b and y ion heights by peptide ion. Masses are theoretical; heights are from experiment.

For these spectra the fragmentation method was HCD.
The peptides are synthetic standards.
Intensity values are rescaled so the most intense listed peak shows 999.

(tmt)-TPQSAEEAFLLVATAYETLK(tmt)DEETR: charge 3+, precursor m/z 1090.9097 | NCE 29
175.119/176 = y1;
276.167/441 = y2;
331.218/999 = b1;
405.209/118 = y3;
534.252/646 = y4;
556.329/118 = b3;
610.838/147 = y8++;
643.361/88 = b4;
649.279/206 = y5;
675.359/59 = y9++;
756.891/59 = y10++;
792.409/59 = y11++;
842.933/88 = y12++;
843.441/235 = b6;
878.452/88 = y13++;
927.986/59 = y14++;
972.484/147 = b7;
984.528/118 = y15++;
1006.537/147 = y6;
1119.621/88 = y7;
1190.589/235 = b9;
1220.668/147 = y8;
1303.673/206 = b10;
1311.725/29 = b20++;
1349.711/176 = y9;
1369.239/88 = b21++;
1416.757/88 = b11;
1470.756/59 = y24++;
1512.774/206 = y10;
1515.826/118 = b12;
1583.811/147 = y11;
1586.863/59 = b13;
1684.859/118 = y12;
1755.896/147 = y13;
1854.965/88 = y14

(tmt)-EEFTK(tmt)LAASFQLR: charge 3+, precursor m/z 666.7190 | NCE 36
175.119/999 = y1;
359.213/555 = b1;
488.255/333 = b2;
547.318/444 = b5++;
603.860/444 = b6++;
631.893/111 = y9++;
650.362/111 = y5;
674.897/444 = b8++;
682.417/111 = y10++;
718.414/666 = b9++;
721.399/222 = y6;
755.951/222 = y11++;
791.948/222 = b10++;
792.436/555 = y7;
820.472/333 = y12++;
855.977/444 = b11++;
905.520/222 = y8;
912.519/333 = b12++

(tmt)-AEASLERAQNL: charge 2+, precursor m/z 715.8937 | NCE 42
132.102/59 = y1;
246.145/129 = y2;
301.207/564 = b1;
374.203/35 = y3;
430.250/681 = b2;
445.241/24 = y4;
493.777/353 = b7++;
501.287/423 = b3;
529.296/59 = b8++;
588.319/999 = b4;
593.325/153 = b9++;
601.342/364 = y5;
650.346/129 = b10++;
701.403/681 = b5;
730.384/94 = y6;
830.446/447 = b6;
843.468/47 = y7;
930.500/118 = y8;
1001.537/306 = y9;
1057.584/24 = b8;
1130.580/165 = y10

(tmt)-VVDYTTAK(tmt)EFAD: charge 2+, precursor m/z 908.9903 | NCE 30
329.239/90 = b1;
428.307/40 = b2;
543.334/130 = b3;
668.897/40 = b8++;
706.397/20 = b4;
733.419/80 = b9++;
806.953/80 = b10++;
807.445/50 = b5;
838.451/20 = y5;
842.472/90 = b11++;
908.493/120 = b6;
909.488/999 = y6;
1010.536/10 = y7;
1111.583/10 = y8;
1274.647/30 = y9;
1389.674/10 = y10;
1488.742/10 = y11

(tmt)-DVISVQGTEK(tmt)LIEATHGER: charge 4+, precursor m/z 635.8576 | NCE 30
175.119/103 = y1;
249.625/103 = y4++;
300.148/59 = y5++;
335.667/73 = y6++;
345.197/59 = b1;
361.183/147 = y3;
400.188/59 = y7++;
444.266/323 = b2;
456.730/59 = y8++;
498.242/176 = y4;
513.272/15 = y9++;
538.300/44 = y12+++;
557.350/426 = b3;
599.290/162 = y5;
599.993/118 = y14+++;
633.016/44 = y15+++;
644.382/955 = b4;
662.027/15 = y16+++;
670.327/235 = y6;
691.901/191 = y10++;
743.450/382 = b5;
756.423/220 = y11++;
758.443/250 = b10++;
789.437/15 = b18+++;
799.369/529 = y7;
806.946/206 = y12++;
814.985/206 = b11++;
835.457/999 = y13++;
871.509/147 = b6;
899.486/411 = y14++;
912.453/162 = y8;
928.530/29 = b7;
936.048/44 = b13++;
949.021/44 = y15++;
971.567/15 = b14++;
992.537/44 = y16++;
1022.091/15 = b15++;
1025.537/59 = y9

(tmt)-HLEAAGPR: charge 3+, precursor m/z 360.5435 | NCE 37
175.119/160 = y1;
184.118/160 = b1++;
240.660/20 = b2++;
272.172/60 = y2;
305.182/70 = b3++;
329.193/170 = y3;
340.700/20 = b4++;
367.229/999 = b1;
400.230/240 = y4;
471.267/300 = y5;
480.313/140 = b2;
600.310/120 = y6;
609.356/70 = b3;
713.394/10 = y7

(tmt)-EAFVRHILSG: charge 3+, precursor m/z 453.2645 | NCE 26
163.071/180 = y2;
276.155/20 = y3;
416.748/80 = b5++;
430.250/10 = b2;
485.277/779 = b6++;
541.819/999 = b7++;
577.318/20 = b3;
598.361/539 = b8++;
641.877/20 = b9++;
682.399/10 = y6;
832.488/20 = b5;
969.547/10 = b6

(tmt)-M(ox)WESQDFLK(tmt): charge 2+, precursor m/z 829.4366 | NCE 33
376.276/919 = y1;
377.206/400 = b1;
489.360/270 = y2;
563.285/90 = b2;
636.428/999 = y3;
692.328/140 = b3;
751.455/200 = y4;
779.360/40 = b4;
879.514/120 = y5;
907.418/30 = b5;
966.546/320 = y6;
1022.445/150 = b6;
1095.588/150 = y7;
1169.513/40 = b7;
1281.668/190 = y8

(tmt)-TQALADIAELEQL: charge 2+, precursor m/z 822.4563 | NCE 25
132.102/33 = y1;
260.160/583 = y2;
389.203/183 = y3;
459.276/33 = b2;
502.287/100 = y4;
530.314/67 = b3;
631.330/50 = y5;
643.398/166 = b4;
702.367/33 = y6;
714.435/216 = b5;
829.462/649 = b6;
942.546/666 = b7;
1013.583/533 = b8;
1142.625/999 = b9;
1255.710/500 = b10;
1384.752/616 = b11

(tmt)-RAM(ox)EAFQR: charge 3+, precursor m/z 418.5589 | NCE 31
175.119/909 = y1;
193.639/230 = b1++;
225.627/90 = y3++;
229.158/90 = b2++;
261.145/50 = y4++;
302.676/20 = b3++;
303.178/390 = y2;
367.197/160 = b4++;
386.271/30 = b1;
402.715/320 = b5++;
450.246/999 = y3;
476.250/480 = b6++;
521.283/909 = y4;
540.279/250 = b7++;
650.326/430 = y5;
797.361/20 = y6;
804.424/150 = b5;
868.398/20 = y7;
951.492/40 = b6

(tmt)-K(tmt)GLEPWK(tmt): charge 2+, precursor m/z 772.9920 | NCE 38
376.276/729 = y1;
443.792/90 = b4++;
492.318/70 = b5++;
562.355/110 = y2;
585.358/30 = b6++;
587.428/390 = b1;
644.450/210 = b2;
659.408/999 = y3;
757.534/280 = b3;
788.450/110 = y4;
886.576/779 = b4;
901.534/30 = y5;
958.556/190 = y6;
983.629/30 = b5;
1169.708/30 = b6